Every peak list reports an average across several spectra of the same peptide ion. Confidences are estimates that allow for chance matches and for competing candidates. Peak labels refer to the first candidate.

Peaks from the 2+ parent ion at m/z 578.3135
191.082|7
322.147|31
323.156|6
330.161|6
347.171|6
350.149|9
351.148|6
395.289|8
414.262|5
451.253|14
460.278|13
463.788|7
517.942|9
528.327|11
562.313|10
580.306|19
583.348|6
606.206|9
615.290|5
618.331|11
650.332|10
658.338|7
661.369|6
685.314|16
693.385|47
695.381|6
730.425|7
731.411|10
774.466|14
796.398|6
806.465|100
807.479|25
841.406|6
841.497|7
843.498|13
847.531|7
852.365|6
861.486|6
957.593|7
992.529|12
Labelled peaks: 451.253 y3+ +YLR | 580.306 y4+ +E | 693.385 y5+ +L | 806.465 y6+ +L | 992.529 y7+ +W | 350.149 b2+ +YW | 562.313 y4-H2O+ | 322.147 a2+ | 323.156 a2+ M+1 | 807.479 y6+ M+1
Assignment: YWLLEYLR
Chance of being right: 99%
Other possibilities: none
Mods: none | Formula: C58H82N12O13 | Matched intensity: 53% | Residues the ladder does not order: Y6-R8

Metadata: In terms of species, the sample is from Zea mays. Tandem mass spectra were obtained by CID.